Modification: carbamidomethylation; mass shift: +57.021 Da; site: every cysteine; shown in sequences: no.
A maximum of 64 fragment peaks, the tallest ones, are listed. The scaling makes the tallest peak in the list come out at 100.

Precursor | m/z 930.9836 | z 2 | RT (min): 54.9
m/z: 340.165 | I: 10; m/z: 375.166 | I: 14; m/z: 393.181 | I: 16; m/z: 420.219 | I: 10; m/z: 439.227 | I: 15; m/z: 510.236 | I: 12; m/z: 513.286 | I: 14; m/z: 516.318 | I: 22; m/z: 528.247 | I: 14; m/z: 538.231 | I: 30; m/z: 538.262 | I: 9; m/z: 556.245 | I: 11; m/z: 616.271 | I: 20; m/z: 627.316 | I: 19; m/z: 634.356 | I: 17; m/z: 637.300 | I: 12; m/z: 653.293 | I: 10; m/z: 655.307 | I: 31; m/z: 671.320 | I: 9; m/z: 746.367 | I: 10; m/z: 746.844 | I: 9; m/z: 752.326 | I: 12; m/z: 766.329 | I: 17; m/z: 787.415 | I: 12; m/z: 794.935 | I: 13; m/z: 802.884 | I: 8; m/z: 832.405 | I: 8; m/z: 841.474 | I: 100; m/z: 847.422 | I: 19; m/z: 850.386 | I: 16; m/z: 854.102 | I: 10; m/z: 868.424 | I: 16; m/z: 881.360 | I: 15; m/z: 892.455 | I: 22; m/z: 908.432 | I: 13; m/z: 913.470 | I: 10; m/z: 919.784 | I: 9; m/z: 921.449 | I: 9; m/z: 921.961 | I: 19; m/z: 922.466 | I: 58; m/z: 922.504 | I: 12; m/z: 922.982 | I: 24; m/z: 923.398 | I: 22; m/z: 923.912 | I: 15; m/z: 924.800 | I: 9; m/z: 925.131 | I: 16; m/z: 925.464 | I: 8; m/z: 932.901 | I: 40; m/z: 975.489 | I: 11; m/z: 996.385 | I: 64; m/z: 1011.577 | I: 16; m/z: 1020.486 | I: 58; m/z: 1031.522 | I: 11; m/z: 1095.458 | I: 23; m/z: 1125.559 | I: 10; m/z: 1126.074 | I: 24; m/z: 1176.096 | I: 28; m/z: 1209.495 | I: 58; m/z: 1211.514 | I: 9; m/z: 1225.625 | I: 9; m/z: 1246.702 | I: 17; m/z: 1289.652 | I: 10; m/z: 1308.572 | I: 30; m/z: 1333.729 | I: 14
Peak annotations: y4 (516.318), b6 (616.271), y14(2+) (794.935), y7 (841.474), b8 (850.386), prec-H2O(2+) (921.961), prec-NH3(2+) (922.466), y9 (1011.577), b10 (1020.486)
Assignment: GTNQQSPHGIPIDLLDR (90%)
PTMs: none
Chemical formula: C79H129N25O27
Calculated mass: 1859.9490 Da
Precursor mass error: +2.0 ppm
Bonds covered: 5 of 16
Order taken from the database: G1-N3, Q4-S6, P7-H8, G9-I10, P11-D13, L14-R17

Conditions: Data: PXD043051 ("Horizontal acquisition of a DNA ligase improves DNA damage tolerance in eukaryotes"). Source organism: Adineta vaga. Recorded for this sample: material: whole animal soluble protein extract. The protein sample was treated with trypsin for digestion. MS instrument: timsTOF Pro.